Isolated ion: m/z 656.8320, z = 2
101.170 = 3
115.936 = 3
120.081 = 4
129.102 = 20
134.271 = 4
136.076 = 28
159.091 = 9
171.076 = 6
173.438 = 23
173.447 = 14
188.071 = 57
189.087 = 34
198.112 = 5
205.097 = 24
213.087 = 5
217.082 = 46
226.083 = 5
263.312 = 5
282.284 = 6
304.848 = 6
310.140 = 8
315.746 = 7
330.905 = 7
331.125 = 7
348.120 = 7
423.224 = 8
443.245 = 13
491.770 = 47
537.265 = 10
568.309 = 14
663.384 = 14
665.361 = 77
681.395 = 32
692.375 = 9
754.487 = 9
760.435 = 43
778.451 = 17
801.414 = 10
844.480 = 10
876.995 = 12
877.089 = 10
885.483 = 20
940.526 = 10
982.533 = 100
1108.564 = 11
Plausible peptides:
- SENPPDLNKIW - 90%
Molecular formula: C59H89N15O19 | Monoisotopic mass: 1311.6459 Da | Precursor error: +2.7 ppm | Share of listed intensity explained: 56% | Cleavages seen: 4 of 10 | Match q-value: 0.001 | Protein match: DNA-dependent protein kinase catalytic subunit (PRKDC, P78527) | Species: Homo sapiens
Peak labels:
101.170 = 3 "?"
115.936 = 3 "?"
120.081 = 4 "?"
129.102 = 20 "?"
134.271 = 4 "?"
136.076 = 28 "?"
159.091 = 9 "immonium W"
171.076 = 6 "?"
173.438 = 23 "?"
173.447 = 14 "?"
188.071 = 57 "?"
189.087 = 34 "a(2)"
198.112 = 5 "?"
205.097 = 24 "y(1)"
213.087 = 5 "?"
217.082 = 46 "b(2)"
226.083 = 5 "?"
263.312 = 5 "?"
282.284 = 6 "?"
304.848 = 6 "?"
310.140 = 8 "int PPD"
315.746 = 7 "?"
330.905 = 7 "?"
331.125 = 7 "b(3)"
348.120 = 7 "?"
423.224 = 8 "int PPDL"
443.245 = 13 "y(7)^2+"
491.770 = 47 "y(8)^2+"
537.265 = 10 "int PPDLN"
568.309 = 14 "int PDLNK"
663.384 = 14 "?"
665.361 = 77 "int PPDLNK"
681.395 = 32 "int PDLNKI"
692.375 = 9 "?"
754.487 = 9 "?"
760.435 = 43 "?"
778.451 = 17 "?"
801.414 = 10 "?"
844.480 = 10 "?"
876.995 = 12 "?"
877.089 = 10 "?"
885.483 = 20 "y(7)"
940.526 = 10 "?"
982.533 = 100 "y(8)"
1108.564 = 11 "b(10)"

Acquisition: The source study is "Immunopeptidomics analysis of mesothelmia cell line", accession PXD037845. The sample was taken from Homo sapiens. The peptides went into the measurement without being digested by a protease. The mass spectrometer was Orbitrap Fusion.